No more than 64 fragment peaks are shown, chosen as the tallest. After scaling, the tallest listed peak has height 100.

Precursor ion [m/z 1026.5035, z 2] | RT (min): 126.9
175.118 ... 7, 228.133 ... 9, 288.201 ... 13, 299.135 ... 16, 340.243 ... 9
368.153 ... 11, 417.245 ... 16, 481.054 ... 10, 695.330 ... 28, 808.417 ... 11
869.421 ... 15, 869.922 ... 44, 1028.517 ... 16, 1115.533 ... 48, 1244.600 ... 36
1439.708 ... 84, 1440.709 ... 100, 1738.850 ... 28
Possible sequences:
#1 INSPGGSPVQSGYIYDEIR (0.99)
Elemental formula: C90H138N24O31; Calculated mass: 2050.9960 Da; Share of listed intensity explained: 76%; Cleavages seen: 9 of 18; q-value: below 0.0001; Organism: Pseudomonas aeruginosa; Observed mass: 2050.992 Da
Labelled peaks: 175.12 -> y1+ | 288.20 -> y2+ | 417.25 -> y3+ | 695.33 -> y5+ | 808.42 -> y6+ | 1115.53 -> y9+ | 1439.71 -> y12+ | 869.42 -> y16++ | 228.13 -> b2+ | 1244.60 -> b13+ | 299.14 -> int(NSP) | 1440.71 -> y12+ M+1

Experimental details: Sample organism: Pseudomonas aeruginosa PAO1. The sample: material: cells; medium: M9 minimal medium; time: 16 h (mid-log phase). Peptides were produced with trypsin as the protease. What were the spectra measured on? Q Exactive.